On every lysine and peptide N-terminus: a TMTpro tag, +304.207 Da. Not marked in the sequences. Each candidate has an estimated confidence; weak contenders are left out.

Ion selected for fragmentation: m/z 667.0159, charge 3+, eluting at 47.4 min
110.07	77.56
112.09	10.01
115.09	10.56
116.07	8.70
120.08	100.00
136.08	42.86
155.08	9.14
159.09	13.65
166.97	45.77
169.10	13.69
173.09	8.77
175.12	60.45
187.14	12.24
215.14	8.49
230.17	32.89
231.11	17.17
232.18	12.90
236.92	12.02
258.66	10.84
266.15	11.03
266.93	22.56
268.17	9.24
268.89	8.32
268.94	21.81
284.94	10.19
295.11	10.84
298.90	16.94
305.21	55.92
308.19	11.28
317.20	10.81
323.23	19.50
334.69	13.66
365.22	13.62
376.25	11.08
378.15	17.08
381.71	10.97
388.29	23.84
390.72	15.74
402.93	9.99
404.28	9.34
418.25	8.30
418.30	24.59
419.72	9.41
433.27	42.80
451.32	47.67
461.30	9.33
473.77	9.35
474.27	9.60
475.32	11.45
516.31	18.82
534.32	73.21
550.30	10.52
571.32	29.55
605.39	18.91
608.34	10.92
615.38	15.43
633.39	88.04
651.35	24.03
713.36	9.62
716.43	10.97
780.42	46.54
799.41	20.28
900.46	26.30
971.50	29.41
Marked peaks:
112.09,immonium R-NH3
120.08,immonium F
155.08,TA-H2O internal
169.10,PA internal
173.09,TA internal
175.12,y1
266.15,PPA internal
268.17,PAV internal
295.11,M(ox)F internal
305.21,tag ion
334.69,y6 2+
365.22,PPAV internal
433.27,b1
474.27,y4
516.31,b2-H2O
534.32,b2
571.32,y5
605.39,a3
615.38,b3-H2O
633.39,b3
651.35,y6-NH3
716.43,b4-CH4SO
780.42,b4
799.41,y7
900.46,y8
971.50,y9
Shortlist:
1. QTVM(ox)FTATMPPAVER [99%]
Theoretical neutral mass: 1998.0239 Da
Intensity explained: 53%
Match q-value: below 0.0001

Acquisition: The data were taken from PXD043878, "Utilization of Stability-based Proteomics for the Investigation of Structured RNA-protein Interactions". Sampled organism(s): Homo sapiens. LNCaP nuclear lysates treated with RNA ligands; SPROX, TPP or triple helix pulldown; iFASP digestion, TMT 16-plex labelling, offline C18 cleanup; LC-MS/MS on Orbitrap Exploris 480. Conditions of this sample: strain: LNCaP; material: nuclear lysate. Protease for the digest: trypsin. Instrument and fragmentation method: Orbitrap Exploris 480, HCD.